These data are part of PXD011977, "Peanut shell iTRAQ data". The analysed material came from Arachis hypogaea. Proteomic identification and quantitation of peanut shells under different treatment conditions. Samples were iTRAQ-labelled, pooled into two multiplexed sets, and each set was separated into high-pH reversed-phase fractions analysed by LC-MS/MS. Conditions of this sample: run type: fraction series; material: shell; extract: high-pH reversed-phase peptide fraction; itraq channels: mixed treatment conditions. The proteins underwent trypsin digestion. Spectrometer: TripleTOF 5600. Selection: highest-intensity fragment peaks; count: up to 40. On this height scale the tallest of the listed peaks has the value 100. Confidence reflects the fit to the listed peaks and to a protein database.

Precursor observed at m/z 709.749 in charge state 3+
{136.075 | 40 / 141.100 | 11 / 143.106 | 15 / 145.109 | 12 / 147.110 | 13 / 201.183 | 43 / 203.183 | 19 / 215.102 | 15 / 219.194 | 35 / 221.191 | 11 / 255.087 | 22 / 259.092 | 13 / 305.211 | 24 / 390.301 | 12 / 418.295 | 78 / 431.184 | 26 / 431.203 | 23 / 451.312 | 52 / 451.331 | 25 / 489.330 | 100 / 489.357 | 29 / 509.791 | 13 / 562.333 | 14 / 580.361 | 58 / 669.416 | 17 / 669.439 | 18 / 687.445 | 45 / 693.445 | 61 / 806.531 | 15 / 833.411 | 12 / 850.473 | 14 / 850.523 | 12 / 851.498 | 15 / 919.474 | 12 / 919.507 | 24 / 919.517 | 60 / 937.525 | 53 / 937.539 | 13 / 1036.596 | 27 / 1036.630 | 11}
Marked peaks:
451.312 y1+
580.361 y2+
693.445 y3+
806.531 y4+
418.295 b1+
489.330 b2+
687.445 b4+
937.525 b6+
1036.596 b7+
669.416 b4-H2O+
919.517 b6-H2O+
390.301 a1+
215.102 int VD
136.075 Imm-Y
305.211 tag ion
Rank 1: [+304.2054]-LAPTYSVVDAILEK[+304.2054], secure, 99%
Calculated monoisotopic mass: 2126.2448 Da
Order taken from the database: P3-T4, Y5-S6, V8-A10